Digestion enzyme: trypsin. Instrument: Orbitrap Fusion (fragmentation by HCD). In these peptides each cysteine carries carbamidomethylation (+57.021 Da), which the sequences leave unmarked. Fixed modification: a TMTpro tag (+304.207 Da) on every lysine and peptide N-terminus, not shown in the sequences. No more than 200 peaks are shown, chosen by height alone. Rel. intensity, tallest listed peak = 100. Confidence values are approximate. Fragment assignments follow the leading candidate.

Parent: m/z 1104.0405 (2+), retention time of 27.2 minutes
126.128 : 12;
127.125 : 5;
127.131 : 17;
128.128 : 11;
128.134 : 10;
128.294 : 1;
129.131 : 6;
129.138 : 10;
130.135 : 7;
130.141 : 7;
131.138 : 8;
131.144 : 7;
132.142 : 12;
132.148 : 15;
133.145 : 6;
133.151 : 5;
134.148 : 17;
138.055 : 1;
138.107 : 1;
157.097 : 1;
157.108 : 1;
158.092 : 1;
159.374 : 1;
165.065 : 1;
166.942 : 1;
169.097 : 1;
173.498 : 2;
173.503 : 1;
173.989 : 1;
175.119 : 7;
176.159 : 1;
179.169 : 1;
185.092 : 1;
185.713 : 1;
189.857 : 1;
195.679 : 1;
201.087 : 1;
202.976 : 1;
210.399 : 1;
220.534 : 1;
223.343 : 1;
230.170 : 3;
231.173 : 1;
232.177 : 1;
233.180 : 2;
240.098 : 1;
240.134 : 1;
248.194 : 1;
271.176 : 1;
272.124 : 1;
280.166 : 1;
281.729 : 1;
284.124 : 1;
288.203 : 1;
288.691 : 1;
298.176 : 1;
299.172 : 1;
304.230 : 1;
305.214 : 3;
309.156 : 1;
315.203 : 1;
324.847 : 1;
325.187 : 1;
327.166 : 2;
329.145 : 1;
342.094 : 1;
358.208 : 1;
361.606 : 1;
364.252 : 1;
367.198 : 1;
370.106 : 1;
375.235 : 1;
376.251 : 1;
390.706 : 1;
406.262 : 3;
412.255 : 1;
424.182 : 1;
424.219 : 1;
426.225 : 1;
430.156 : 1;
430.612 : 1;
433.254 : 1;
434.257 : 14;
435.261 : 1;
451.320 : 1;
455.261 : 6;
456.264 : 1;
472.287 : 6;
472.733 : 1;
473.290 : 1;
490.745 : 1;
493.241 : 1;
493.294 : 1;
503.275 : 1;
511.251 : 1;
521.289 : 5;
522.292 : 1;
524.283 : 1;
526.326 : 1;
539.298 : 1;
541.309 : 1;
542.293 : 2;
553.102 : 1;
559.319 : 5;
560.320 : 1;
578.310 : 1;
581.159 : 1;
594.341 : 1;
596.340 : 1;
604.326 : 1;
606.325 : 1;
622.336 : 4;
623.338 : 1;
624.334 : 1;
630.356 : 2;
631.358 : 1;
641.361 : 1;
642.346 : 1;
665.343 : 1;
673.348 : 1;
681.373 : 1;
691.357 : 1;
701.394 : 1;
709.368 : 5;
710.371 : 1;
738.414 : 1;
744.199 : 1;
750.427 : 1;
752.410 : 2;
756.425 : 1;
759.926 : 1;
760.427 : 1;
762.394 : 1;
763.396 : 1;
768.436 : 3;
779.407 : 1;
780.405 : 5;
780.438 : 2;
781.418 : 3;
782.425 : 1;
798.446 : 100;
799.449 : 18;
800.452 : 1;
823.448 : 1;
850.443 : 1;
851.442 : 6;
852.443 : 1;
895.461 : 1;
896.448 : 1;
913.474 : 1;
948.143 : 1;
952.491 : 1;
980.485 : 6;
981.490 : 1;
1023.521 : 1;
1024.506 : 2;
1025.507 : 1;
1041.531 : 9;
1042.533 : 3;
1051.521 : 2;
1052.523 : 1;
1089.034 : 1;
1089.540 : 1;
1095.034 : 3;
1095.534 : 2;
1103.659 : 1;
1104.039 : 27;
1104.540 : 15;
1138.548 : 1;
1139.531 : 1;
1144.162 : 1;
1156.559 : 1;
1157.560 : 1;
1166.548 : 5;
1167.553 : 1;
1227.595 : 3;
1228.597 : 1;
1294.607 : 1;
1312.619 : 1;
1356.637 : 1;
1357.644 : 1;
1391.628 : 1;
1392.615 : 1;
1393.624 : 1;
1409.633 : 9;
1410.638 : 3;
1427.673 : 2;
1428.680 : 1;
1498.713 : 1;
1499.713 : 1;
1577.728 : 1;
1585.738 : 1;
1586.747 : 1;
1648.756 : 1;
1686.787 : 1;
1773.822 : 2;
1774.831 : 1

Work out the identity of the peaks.
126.13: tag reporter | 127.13: tag reporter | 127.13: tag reporter | 128.13: tag reporter | 128.13: tag reporter | 129.13: tag reporter | 129.14: tag reporter | 130.14: tag reporter | 130.14: tag reporter | 131.14: tag reporter | 131.14: tag reporter | 132.14: tag reporter | 132.15: tag reporter | 133.15: tag reporter | 133.15: tag reporter | 134.15: tag reporter | 157.10: int SP-28 | 157.11: y1-18 | 158.09: y1-17 | 169.10: int PA | 175.12: y1 | 185.09: int SP | 201.09: int AE | 240.13: int PAA | 271.18: y2-17 | 272.12: int AAE | 280.17: int PSL-18 | 284.12: int DPA | 288.20: y2 | 298.18: int PSL | 305.21: intact tag | 327.17: int PAAS | 358.21: y3-17 | 375.24: y3 | 406.26: a1 | 424.22: int PAASP | 430.16: int ADQD | 434.26: b1 | 435.26: b1 isotope | 455.26: y4-17 | 456.26: y4-17 isotope | 472.29: y4 | 473.29: y4 isotope | 493.29: a2 | 503.28: b2-18 | 511.25: int PAASPS | 521.29: b2 | 522.29: b2 isotope | 541.31: y5-18 | 542.29: y5-17 | 559.32: y5 | 560.32: y5 isotope | 594.34: a3 | 604.33: b3-18 | 622.34: b3 | 623.34: b3 isotope | 630.36: y6 | 631.36: y6 isotope | 681.37: a4 | 691.36: b4-18 | 701.39: y7 | 709.37: b4 | 710.37: b4 isotope | 752.41: a5 | 762.39: b5-18 | 763.40: b5-18 isotope | 780.41: b5 | 780.44: y8-18 | 781.42: y8-17 | 782.43: y8-17 isotope | 798.45: y8 | 799.45: y8 isotope | 800.45: y8 2nd isotope | 823.45: a6 | 851.44: b6 | 852.44: b6 isotope | 895.46: y9-18 | 896.45: y9-17 | 913.47: y9 | 952.49: a7 | 980.49: b7 | 981.49: b7 isotope | 1023.52: y10-18 | 1024.51: y10-17 | 1025.51: y10-17 isotope | 1041.53: y10 | 1042.53: y10 isotope | 1051.52: b8 | 1052.52: b8 isotope | 1095.03: precursor-18^2+ | 1095.53: precursor-18^2+ isotope | 1104.04: precursor^2+ | 1104.54: precursor^2+ isotope | 1138.55: y11-18 | 1139.53: y11-17 | 1156.56: y11 | 1157.56: y11 isotope | 1166.55: b9 | 1167.55: b9 isotope | 1227.60: y12 | 1228.60: y12 isotope | 1294.61: b10 | 1356.64: y13 | 1357.64: y13 isotope | 1391.63: b11-18 | 1409.63: b11 | 1410.64: b11 isotope | 1427.67: y14 | 1428.68: y14 isotope | 1498.71: y15 | 1499.71: y15 isotope | 1577.73: b13 | 1585.74: y16 | 1586.75: y16 isotope | 1648.76: b14 | 1686.79: y17 | 1773.82: y18 | 1774.83: y18 isotope

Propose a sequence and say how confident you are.
ESTSAAEADQDPAASPSLR
Match probability: 99%
Competing matches: nothing close

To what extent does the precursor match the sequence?
That is an error of -0.4 ppm, since the calculated m/z is 1104.0410.

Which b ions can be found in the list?
b1, b2, b3, b4, b5, b6, b7, b8, b9, b10, b11, b13 and b14.